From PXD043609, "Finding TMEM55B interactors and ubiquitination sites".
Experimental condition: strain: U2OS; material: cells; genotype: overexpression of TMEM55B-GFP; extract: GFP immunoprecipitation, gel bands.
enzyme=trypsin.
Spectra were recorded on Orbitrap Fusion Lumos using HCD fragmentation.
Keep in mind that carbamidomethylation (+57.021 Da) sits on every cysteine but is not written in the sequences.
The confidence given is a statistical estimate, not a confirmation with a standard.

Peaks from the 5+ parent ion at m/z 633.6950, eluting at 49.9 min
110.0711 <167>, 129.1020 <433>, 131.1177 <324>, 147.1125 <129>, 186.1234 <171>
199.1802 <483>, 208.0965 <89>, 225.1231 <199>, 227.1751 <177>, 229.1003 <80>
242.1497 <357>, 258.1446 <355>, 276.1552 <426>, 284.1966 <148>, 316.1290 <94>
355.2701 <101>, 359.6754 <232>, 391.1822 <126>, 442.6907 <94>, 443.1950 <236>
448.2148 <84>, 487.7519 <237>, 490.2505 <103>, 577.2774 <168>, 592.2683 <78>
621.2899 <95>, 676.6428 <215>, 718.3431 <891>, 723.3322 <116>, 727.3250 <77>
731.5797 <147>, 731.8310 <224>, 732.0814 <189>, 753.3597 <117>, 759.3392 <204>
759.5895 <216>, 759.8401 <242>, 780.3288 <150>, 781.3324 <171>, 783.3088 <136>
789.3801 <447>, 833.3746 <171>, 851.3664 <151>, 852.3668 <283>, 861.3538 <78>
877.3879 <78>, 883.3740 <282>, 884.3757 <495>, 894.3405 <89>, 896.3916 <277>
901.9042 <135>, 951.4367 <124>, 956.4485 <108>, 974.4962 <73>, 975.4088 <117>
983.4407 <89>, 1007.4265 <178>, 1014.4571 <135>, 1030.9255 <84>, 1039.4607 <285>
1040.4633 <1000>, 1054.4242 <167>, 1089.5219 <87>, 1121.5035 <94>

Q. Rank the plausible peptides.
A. LQNGDLDHMIPQHCSSELDGKAPMVDEK
Match probability: 0.99

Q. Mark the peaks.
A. y1+ (147.1125); y2+ (276.1552); y3+ (391.1822); y4+ (490.2505); y5+ (621.2899); y6+ (718.3431); y6++ (359.6754); y7+ (789.3801); y9+ (974.4962); y9++ (487.7519); y10+ (1089.5219); y14++ (753.3597); y15++ (833.3746); y16++ (901.9042); y18++ (1014.4571); y18+++ (676.6428); b2+ (242.1497); y1-H2O+ (129.1020); y2-H2O+ (258.1446); b2-NH3+ (225.1231); b9-NH3+ (1007.4265); internal PMVD (443.1950); imm H (110.0711)